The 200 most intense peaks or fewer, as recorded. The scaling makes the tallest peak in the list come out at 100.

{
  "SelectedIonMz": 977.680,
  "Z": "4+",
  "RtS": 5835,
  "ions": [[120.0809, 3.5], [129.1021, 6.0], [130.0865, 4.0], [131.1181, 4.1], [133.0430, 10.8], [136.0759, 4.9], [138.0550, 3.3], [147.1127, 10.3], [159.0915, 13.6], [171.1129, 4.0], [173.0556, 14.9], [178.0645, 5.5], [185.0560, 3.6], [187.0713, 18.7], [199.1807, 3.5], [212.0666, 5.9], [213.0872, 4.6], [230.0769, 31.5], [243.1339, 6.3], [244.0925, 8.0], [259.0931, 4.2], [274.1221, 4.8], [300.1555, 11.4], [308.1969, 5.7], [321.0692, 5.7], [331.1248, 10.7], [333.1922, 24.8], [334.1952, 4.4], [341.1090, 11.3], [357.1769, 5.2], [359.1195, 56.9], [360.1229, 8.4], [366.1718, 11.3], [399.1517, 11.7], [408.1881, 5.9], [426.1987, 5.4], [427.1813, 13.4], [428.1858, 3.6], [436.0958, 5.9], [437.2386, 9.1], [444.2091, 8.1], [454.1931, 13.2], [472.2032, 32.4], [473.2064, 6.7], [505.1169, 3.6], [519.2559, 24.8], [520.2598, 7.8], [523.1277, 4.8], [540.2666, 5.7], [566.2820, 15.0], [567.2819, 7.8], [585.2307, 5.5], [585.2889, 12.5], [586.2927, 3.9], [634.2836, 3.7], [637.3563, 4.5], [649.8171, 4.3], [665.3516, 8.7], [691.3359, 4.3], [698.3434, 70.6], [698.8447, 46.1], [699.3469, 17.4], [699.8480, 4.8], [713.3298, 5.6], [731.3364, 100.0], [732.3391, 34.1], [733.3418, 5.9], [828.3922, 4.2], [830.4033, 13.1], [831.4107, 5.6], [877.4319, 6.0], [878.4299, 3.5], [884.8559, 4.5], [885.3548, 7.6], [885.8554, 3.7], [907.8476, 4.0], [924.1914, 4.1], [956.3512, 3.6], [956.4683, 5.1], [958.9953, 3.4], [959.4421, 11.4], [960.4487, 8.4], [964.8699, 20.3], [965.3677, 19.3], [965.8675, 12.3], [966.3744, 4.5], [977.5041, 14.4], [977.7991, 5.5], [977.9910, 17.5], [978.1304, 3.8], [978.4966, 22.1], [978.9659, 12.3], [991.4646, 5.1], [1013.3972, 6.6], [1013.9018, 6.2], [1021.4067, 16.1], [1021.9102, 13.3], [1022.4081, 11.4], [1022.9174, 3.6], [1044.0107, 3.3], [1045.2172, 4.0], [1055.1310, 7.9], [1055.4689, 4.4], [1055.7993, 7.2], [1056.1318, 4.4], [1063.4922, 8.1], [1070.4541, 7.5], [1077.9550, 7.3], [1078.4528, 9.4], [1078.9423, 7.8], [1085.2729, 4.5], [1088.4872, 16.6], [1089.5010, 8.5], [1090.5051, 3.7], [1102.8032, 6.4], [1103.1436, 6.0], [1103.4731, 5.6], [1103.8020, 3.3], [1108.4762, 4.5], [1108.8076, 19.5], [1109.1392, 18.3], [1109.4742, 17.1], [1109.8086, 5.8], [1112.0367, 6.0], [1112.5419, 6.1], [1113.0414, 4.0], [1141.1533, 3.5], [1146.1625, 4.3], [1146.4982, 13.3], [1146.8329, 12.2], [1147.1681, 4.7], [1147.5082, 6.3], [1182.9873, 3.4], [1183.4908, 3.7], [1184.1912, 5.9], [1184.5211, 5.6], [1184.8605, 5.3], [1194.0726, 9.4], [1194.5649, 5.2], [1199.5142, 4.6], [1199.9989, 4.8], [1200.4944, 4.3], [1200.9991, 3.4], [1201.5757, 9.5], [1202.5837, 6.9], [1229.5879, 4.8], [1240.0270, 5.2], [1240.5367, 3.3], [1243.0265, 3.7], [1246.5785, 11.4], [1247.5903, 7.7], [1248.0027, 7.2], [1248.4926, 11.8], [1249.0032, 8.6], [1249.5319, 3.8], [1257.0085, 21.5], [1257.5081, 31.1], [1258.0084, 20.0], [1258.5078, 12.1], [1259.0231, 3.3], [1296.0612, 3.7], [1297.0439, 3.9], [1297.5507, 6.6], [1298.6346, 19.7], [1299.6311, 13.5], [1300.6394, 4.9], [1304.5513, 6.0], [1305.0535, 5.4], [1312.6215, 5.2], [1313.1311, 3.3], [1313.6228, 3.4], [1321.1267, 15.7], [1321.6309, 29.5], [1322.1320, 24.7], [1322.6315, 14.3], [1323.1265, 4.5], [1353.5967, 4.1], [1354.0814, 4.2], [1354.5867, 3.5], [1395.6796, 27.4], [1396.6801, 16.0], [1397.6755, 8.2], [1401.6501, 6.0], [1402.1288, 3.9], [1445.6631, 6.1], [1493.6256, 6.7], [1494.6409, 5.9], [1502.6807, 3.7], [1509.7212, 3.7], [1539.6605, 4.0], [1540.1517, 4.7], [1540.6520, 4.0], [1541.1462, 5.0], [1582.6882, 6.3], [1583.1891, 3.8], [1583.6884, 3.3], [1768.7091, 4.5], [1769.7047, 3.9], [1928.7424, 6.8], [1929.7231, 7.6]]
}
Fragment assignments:
731.3364,y6
698.3434,y12²⁺
359.1195,b4
698.8447,y12²⁺ M+1
732.3391,y6 M+1
472.2032,b5
230.0769,b3
1257.5081,b21²⁺ M+1
1321.6309,y22²⁺ M+1
1395.6796,y12
333.1922,y2
519.2559,y4
1322.1320,y22²⁺ M+2
1257.0085,b21²⁺
1258.0084,b21²⁺ M+2
1298.6346,y11
187.0713,int. GE
699.3469,y12²⁺ M+2
1088.4872,y9
1396.6801,y12 M+1
1321.1267,y22²⁺
566.2820,int. PPLEE
173.0556,b2
1322.6315,y22²⁺ M+3
159.0915,imm. W
1299.6311,y11 M+1
1146.4982,y28³⁺ M+1
454.1931,b5-H2O
830.4033,y7
585.2889,b6
1146.8329,y28³⁺ M+2
1258.5078,b21²⁺ M+3
399.1517,int. PDGE
959.4421,y8
300.1555,int. GEL
341.1090,b4-H2O
366.1718,y6²⁺
133.0430,imm. C(cam)
331.1248,a4
147.1127,y1
1201.5757,y10
437.2386,int. PPLE
665.3516,int. PPLEEV
960.4487,y8 M+1
360.1229,b4 M+1
1397.6755,y12 M+2
444.2091,a5
244.0925,int. GGE
1055.1310,y26³⁺
567.2819,int. PPLEE M+1
520.2598,y4 M+1
1248.0027,b21-H2O²⁺
1055.7993,y26³⁺ M+2
1202.5837,y10 M+1
473.2064,b5 M+1
243.1339,int. EL
1112.5419,y18²⁺ M+1
1112.0367,y18²⁺
129.1021,y1-H2O
733.3418,y6 M+2
436.0958,int. C(cam)C(cam)D
212.0666,b3-H2O
308.1969,int. PPL
321.0692,int. C(cam)C(cam)
713.3298,y6-H2O
831.4107,y7 M+1
585.2307,int. PDGEW
1312.6215,y22-NH3²⁺
357.1769,int. GGEL
1541.1462,b26²⁺ M+3
136.0759,imm. Y
1300.6394,y11 M+2
1199.9989,b20²⁺
699.8480,y12²⁺ M+3
523.1277,int. C(cam)C(cam)DS
274.1221,int. LC(cam)
1540.1517,b26²⁺ M+1
1147.1681,y28³⁺ M+3
213.0872,int. PD
1108.4762,y27³⁺
1056.1318,y26³⁺ M+3
1055.4689,y26³⁺ M+1
334.1952,y2 M+1
649.8171,y11²⁺
1146.1625,y28³⁺
1200.4944,b20²⁺ M+1
259.0931,int. EE
1539.6605,b26²⁺
130.0865,y1-NH3
1540.6520,b26²⁺ M+2
1113.0414,y18²⁺ M+2
586.2927,b6 M+1
634.2836,y5
1509.7212,y13
120.0809,imm. F
1313.6228,y22-NH3²⁺ M+2
1200.9991,b20²⁺ M+2
1313.1311,y22-NH3²⁺ M+1
Sequences that fit:
  DGGELLC(cam)C(cam)DSC(cam)PSAYHRFC(cam)LNPPLEEVPDGEWK, very high, 99%
Mods: carbamidomethylation on C7, carbamidomethylation on C8, carbamidomethylation on C11 and carbamidomethylation on C19; Intensity explained: 64%; Cleavages seen: 20 of 32; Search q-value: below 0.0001; Residues whose order the peaks leave open: D1-G2, C8-C11, P12-Y15, H16-L20, G30-E31

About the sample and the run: Material from Trichoplusia ni was analysed. Recorded for this sample: strain: High Five cells; material: purified recombinant human UBR4/KCMF1/CALM1 complex with copurified insect proteins; extract: HisTrap affinity and size-exclusion purification. The protease used was trypsin. The fragmentation method was HCD, and the measurements were made on Orbitrap Exploris 480.